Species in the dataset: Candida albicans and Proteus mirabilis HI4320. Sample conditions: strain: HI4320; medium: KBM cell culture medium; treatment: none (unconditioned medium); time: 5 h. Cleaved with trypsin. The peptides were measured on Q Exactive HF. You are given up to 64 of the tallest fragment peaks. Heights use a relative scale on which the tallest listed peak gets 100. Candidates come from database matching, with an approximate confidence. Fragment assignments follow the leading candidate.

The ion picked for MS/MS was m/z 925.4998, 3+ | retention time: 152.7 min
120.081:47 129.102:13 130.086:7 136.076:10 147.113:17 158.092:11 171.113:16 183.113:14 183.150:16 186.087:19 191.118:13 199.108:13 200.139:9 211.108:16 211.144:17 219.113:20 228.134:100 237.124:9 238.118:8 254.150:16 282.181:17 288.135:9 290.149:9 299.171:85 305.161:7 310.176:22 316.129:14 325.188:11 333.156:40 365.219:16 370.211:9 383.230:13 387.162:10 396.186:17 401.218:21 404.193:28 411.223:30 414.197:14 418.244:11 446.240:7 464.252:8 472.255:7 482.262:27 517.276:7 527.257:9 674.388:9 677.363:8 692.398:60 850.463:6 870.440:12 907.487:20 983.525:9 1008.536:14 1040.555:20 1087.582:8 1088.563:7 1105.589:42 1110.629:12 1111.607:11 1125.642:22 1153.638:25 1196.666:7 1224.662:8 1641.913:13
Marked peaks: 147.113 y1 +K; 310.176 y2 +Y; 411.223 y3 +T; 482.262 y4 +A; 692.398 y6 +PL; 850.463 y8 +GT; 907.487 y9 +G; 1008.536 y10 +T; 1105.589 y11 +P; 228.134 b2 +IN; 299.171 b3 +A; 446.240 b4 +F; 517.276 b5 +A; 129.102 y1-H2O; 130.086 y1-NH3; 464.252 y4-H2O; 674.388 y6-H2O; 1087.582 y11-H2O; 1088.563 y11-NH3; 211.108 b2-NH3; 200.139 a2; 418.244 a4; 158.092 internal-NA-CO; 171.113 internal-LG; 183.150 internal-LP-CO; 186.087 internal-NA; 191.118 internal-AF-CO; 199.108 internal-PT; 211.144 internal-LP; 219.113 internal-AF; 282.181 internal-PLA; 290.149 internal-AFA; 333.156 internal-NAF; 383.230 internal-TPLA; 404.193 internal-NAFA; 414.197 internal-PTGGT; 527.257 internal-PSADR; 120.081 imm. F; 136.076 imm. Y
Top hit: INAFAPSADRPFVLGLPTGGTPLATYK (high, 99%)
Modified residues: none
Elemental formula: C129H200N32O36
Explained intensity: 73%
Backbone bonds with an ion: 13 of 26
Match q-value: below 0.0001
Protein match: Glucosamine-6-phosphate deaminase (nagB, B4ESJ0)
Position in protein: 24-50
Taxon: Proteus mirabilis
Order not shown by the fragments: I1-N2, P6-L16, G20-T21, P22-L23